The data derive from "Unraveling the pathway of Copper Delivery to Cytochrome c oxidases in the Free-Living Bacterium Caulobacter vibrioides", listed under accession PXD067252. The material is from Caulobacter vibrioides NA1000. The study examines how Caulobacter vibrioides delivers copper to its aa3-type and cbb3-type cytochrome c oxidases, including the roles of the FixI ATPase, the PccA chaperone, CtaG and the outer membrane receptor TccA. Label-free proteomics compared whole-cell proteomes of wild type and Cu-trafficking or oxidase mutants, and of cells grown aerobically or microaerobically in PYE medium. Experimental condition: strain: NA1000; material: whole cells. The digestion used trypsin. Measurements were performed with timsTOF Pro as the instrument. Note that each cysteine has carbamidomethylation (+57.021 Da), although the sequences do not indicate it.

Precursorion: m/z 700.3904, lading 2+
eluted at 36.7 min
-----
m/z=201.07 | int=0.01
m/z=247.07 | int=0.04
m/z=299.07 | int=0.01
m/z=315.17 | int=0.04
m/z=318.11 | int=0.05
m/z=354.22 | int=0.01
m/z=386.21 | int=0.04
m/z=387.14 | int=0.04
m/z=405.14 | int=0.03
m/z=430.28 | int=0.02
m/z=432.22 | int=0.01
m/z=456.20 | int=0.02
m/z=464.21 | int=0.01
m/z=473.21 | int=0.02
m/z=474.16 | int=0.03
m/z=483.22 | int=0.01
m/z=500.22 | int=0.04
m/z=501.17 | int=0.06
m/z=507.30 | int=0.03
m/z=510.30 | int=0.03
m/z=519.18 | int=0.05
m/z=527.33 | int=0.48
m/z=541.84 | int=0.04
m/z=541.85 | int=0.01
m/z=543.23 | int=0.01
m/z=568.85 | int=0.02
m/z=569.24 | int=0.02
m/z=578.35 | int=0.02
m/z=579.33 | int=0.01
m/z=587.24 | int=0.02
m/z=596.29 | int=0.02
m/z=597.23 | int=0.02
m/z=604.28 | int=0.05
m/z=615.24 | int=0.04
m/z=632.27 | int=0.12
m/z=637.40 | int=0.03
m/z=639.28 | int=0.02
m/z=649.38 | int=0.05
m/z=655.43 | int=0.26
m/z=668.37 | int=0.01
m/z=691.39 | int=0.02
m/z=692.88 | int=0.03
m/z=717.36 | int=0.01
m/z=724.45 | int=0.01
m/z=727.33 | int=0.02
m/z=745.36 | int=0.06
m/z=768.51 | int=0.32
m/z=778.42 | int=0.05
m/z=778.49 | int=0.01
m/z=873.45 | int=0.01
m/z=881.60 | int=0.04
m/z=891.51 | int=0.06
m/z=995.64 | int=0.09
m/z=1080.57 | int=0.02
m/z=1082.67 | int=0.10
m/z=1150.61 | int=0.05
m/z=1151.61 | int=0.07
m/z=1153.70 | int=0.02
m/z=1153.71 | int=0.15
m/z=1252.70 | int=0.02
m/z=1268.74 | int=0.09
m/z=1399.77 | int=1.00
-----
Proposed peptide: MDASNLLKPALAR
Estimated probability: 99%
Mods: none
Chemical formula: C60H106N18O18S
Mass error: +0.7 ppm
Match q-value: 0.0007
Protein match: Chaperone protein ClpB (clpB, Q9A9T4)
Location: 293-305
Species: Caulobacter vibrioides
Observed mass: 1398.766 Da
Peptide ends: one end was not made by the enzyme
Stretches of unproven order: A10-R13
Assignments: 1399.77 [prec]; 527.33 [y5]; 768.51 [y7]; 655.43 [y6]; 1153.71 [y11]; 632.27 [b6]; 1082.67 [y10]; 995.64 [y9]; 1268.74 [y12]; 501.17 [b5-18]; 745.36 [b7]; 519.18 [b5]; 604.28 [a6]; 318.11 [b3]; 881.60 [y8]; 247.07 [b2]; 615.24 [b6-17]; 315.17 [internal-SNL]; 541.84 [y10^2]; 510.30 [y5-17]; 405.14 [b4]; 430.28 [y4]; 727.33 [b7-18]; 691.39 [prec-18^2]; 568.85 [y11-17^2]; 717.36 [a7]; 873.45 [b8]